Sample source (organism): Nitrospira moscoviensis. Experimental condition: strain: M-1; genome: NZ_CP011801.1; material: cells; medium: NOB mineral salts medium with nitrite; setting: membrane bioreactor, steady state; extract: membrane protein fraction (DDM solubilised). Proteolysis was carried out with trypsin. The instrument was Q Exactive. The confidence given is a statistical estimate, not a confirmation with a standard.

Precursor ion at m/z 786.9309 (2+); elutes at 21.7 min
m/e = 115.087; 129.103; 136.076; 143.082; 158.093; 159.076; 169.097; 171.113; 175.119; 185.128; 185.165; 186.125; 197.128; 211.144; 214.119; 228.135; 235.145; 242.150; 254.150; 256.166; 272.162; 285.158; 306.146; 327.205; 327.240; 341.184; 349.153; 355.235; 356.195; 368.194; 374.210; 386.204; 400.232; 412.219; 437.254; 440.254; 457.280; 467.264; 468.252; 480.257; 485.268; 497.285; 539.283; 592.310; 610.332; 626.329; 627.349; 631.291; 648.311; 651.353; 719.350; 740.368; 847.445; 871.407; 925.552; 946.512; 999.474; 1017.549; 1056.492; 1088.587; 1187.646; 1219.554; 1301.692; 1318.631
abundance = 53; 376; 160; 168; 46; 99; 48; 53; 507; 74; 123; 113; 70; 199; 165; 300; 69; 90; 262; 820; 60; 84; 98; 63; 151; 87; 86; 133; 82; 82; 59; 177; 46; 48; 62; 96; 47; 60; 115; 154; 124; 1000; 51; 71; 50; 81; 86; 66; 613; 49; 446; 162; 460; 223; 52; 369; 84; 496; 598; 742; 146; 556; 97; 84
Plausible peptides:
* GTLNVAAVKAPGFGDR (confidence 0.99)
Chemical formula: C69H113N21O21 | Theoretical neutral mass: 1571.8420 Da | Precursor error: +3.3 ppm | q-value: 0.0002 | Protein: Chaperonin GroEL (groEL, A0A0K2G9S5) | Protein's organism: Nitrospira moscoviensis | Observed mass: 1571.847 Da | Order not shown by the fragments: G1-T2, P11-D15
Fragment annotation: 1088.587 -> y11, 648.311 -> y6, 175.119 -> y1, 1017.549 -> y10, 847.445 -> y8, 719.350 -> y7, 946.512 -> y9, 228.135 -> internal LN, 254.150 -> b3-H2O, 386.204 -> b4, 214.119 -> internal NV, 1187.646 -> y12, 485.268 -> b5, 468.252 -> b5-NH3, 186.125 -> internal NV-CO, 159.076 -> b2, 1301.692 -> y13, 242.150 -> internal VAA, 627.349 -> b7, 285.158 -> internal NVA, 368.194 -> b4-H2O, 356.195 -> internal NVAA, 631.291 -> y6-NH3, 327.205 -> internal LNV, 272.162 -> b3, 467.264 -> b5-H2O, 171.113 -> internal VA, 925.552 -> b10, 539.283 -> b6-NH3, 651.353 -> y13++, 169.097 -> internal AP, 457.280 -> a5, 158.093 -> y1-NH3
Further peaks fit a co-eluting peptide: AALVYGQMNEPPGAR [z=2] - 143.082 -> b2, 256.166 -> b3, 355.235 -> b4, 400.232 -> y4, 497.285 -> y5, 626.329 -> y6, 740.368 -> y7, 871.407 -> y8, 999.474 -> y9, 1056.492 -> y10, 1219.554 -> y11, 1318.631 -> y12